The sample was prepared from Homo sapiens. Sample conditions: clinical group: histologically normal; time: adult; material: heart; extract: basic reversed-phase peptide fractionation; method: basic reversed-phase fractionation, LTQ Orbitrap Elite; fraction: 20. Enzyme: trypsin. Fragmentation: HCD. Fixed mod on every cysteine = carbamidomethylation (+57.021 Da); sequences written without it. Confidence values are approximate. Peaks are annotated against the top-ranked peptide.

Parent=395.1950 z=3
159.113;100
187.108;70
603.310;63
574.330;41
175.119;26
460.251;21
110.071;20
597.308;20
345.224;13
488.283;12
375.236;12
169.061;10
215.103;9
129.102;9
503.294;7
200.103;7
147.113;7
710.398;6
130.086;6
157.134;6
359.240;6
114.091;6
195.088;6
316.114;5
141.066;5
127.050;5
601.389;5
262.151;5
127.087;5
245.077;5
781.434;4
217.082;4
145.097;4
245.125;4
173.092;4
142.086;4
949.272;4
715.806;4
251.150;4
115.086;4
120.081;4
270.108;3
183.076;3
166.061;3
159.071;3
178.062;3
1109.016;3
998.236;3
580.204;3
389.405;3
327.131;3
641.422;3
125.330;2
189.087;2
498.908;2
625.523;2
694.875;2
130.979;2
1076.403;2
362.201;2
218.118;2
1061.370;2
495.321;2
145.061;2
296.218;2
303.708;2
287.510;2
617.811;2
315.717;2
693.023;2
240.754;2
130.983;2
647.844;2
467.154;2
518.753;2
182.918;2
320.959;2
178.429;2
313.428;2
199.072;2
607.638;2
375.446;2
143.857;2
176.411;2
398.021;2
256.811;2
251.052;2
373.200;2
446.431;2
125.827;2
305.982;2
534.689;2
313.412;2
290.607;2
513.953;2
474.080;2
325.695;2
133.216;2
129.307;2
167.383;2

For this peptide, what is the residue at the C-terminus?
Residue: arginine (R).

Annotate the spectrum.
y1 at 175.119 | y4 at 460.251 | immonium H at 110.071 | y5 at 597.308 | y3 at 345.224 | b2-H2O at 169.061 | y6 at 710.398 | y7 at 781.434

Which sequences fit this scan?
EGDTALHDAVR
How sure: 99%

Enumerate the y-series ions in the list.
y1, y3, y4, y5, y6 and y7.

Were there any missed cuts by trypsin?
No missed sites.